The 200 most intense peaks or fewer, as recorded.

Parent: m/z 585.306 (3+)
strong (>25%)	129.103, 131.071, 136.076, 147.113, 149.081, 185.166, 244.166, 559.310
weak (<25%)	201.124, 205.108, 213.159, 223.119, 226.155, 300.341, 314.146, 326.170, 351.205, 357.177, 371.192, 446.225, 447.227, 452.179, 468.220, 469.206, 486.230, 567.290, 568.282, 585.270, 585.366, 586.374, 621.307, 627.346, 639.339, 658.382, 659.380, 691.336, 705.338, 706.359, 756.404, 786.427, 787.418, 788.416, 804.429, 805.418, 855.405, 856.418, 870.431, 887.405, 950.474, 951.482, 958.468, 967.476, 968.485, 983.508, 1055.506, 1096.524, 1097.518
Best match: FKQISEAYEVLSDPK (near certain)
Modified residues: none
Formula: C80H124N18O26
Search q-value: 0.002
Source protein: Heat shock protein DNAJ homologue Pfj4 (PF3D7_1211400, Q7KQK3)
Taxon: Plasmodium falciparum
Fragment annotation:
147.11	y1+
244.17	y2+
446.23	y4+
559.31	y5+
658.38	y6+
787.42	y7+
950.47	y8+
804.43	b7+
967.48	b8+
1096.52	b9+
129.10	y1-H2O+
226.16	y2-H2O+
786.43	b7-H2O+
185.17	internal VL-CO
201.12	internal IS
213.16	internal VL
136.08	imm. Y
447.23	y4+ isotope
659.38	y6+ isotope
788.42	y7+ isotope
951.48	y8+ isotope
968.49	b8+ isotope
1097.52	b9+ isotope

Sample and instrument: Sample origin: Plasmodium falciparum 3D7. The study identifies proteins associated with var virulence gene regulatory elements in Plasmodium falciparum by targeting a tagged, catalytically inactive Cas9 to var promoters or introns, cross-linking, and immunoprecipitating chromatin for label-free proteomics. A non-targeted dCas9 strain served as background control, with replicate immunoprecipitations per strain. Proteins were proteolysed with trypsin. Precursors were fragmented using HCD; instrument: Q Exactive HF-X.